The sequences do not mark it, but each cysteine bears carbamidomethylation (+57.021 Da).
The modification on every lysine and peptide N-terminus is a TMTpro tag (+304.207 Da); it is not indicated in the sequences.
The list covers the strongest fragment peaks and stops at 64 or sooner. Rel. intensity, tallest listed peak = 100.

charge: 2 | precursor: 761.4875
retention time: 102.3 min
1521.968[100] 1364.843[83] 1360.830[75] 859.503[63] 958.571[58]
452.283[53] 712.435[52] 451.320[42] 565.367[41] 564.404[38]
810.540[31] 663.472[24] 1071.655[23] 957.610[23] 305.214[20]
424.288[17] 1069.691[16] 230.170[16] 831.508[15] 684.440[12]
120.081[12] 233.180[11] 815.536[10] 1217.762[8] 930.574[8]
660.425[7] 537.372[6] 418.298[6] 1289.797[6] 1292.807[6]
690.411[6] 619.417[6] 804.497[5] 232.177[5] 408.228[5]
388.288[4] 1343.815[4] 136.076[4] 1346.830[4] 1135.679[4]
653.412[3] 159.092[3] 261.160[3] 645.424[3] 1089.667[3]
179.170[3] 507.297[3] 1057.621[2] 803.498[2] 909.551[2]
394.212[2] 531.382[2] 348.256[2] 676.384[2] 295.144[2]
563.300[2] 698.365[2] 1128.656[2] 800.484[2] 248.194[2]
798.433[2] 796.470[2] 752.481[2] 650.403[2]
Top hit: FLFFVLK
Confidence in the match: 99%
Close rivals: nothing close
Mods: only the fixed ones | Calculated monoisotopic mass: 1520.9616 Da | Cleavages seen: 6 of 6 | Measured neutral mass: 1520.960 Da | Order not fixed by the main ion series: none
Peak assignments:
120.081,immonium F
261.160,int. LF
295.144,int. FF
305.214,intact tag
394.212,int. FFV
408.228,int. LFF
424.288,a1
451.320,y1
452.283,b1
507.297,int. LFFV
537.372,a2
564.404,y2
565.367,b2
663.472,y3
684.440,a3
712.435,b3
752.481,precursor-H2O^2
810.540,y4
831.508,a4
859.503,b4
930.574,a5
957.610,y5
958.571,b5
1071.655,b6
1521.968,precursor

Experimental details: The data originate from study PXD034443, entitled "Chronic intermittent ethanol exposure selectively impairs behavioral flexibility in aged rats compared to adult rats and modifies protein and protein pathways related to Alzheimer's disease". The sample analysed here came from Rattus norvegicus. The sample: material: hippocampus; time: aged (70 weeks old at start); tmt mix: ethanol gavage and water gavage rats; fraction: 16. The protein sample was treated with trypsin for digestion. Instrument = Q Exactive HF.